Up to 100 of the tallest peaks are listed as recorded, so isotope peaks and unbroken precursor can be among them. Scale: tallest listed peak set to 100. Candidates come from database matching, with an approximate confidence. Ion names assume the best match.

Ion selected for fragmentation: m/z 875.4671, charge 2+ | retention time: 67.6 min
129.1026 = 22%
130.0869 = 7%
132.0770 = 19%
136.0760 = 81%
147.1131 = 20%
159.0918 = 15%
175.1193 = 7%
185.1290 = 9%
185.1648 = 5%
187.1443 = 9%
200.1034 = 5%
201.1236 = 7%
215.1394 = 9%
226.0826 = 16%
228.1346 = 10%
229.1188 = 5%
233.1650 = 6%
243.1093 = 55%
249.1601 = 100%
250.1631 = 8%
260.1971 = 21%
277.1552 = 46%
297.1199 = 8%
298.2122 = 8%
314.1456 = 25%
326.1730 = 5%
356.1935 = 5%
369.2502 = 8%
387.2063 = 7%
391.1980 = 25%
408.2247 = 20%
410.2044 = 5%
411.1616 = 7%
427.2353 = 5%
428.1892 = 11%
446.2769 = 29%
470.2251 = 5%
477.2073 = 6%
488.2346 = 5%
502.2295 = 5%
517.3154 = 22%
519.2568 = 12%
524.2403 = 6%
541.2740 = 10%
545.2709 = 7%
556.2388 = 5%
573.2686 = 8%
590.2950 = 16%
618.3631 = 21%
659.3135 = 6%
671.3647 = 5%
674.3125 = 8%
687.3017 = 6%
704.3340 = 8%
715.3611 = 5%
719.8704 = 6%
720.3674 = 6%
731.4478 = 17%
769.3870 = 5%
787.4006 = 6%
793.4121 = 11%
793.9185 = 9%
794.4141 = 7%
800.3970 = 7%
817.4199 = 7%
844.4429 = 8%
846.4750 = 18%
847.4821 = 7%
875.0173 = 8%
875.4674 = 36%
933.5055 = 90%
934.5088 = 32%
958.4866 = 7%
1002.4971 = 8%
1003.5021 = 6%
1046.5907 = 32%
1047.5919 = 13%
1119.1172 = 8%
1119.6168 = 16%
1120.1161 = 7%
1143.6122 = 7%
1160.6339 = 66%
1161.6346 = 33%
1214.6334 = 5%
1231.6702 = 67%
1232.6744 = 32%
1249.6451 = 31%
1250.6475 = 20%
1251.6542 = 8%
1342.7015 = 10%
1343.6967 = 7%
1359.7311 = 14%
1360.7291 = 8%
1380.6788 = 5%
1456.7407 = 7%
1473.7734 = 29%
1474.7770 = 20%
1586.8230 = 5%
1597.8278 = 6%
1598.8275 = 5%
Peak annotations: y1-H2O at 129.10; y1-NH3 at 130.09; Y immonium at 136.08; y1 at 147.11; W immonium at 159.09; LT-CO internal at 187.14; QA internal at 200.10; IS internal at 201.12; LT internal at 215.14; IN internal at 228.13; DL internal at 229.12; NQ internal at 243.11; a2 at 249.16; a2 isotope at 250.16; y2 at 260.20; b2 at 277.16; NQA internal at 314.15; INQ internal at 356.19; b3 at 391.20; INQA internal at 427.24; NQAN internal at 428.19; y3 at 446.28; b4-NH3 at 502.23; y4 at 517.32; b4 at 519.26; b5-NH3 at 573.27; b5 at 590.30; y5 at 618.36; y12-H2O++ at 671.36; b6 at 704.33; y6 at 731.45; b7-NH3 at 800.40; b7 at 817.42; y7 at 846.48; y7 isotope at 847.48; p++ at 875.47; y8 at 933.51; y8 isotope at 934.51; y9 at 1046.59; y9 isotope at 1047.59; y10-NH3 at 1143.61; y10 at 1160.63; y10 isotope at 1161.63; y11-NH3 at 1214.63; y11 at 1231.67; y11 isotope at 1232.67; y12-NH3 at 1342.70; y12-NH3 isotope at 1343.70; y12 at 1359.73; y12 isotope at 1360.73; y13-NH3 at 1456.74; y13 at 1473.77; y13 isotope at 1474.78
Plausible peptides: {"YINQANISDLTAWIK": "99%"}
Calculated mass: 1748.9097 Da | Precursor mass error: +5.7 ppm | Matched intensity: 75% | Backbone bonds with an ion: 13 of 14 | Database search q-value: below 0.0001 | Taxon: Photorhabdus laumondii | Order not shown by the fragments: Y1-I2

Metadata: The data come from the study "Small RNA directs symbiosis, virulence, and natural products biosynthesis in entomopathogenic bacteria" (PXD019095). Organism: Photorhabdus laumondii. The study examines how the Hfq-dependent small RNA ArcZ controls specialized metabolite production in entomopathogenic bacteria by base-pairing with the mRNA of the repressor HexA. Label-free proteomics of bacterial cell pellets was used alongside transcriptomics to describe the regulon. Peptides were generated by digestion with trypsin. Acquired on Q Exactive.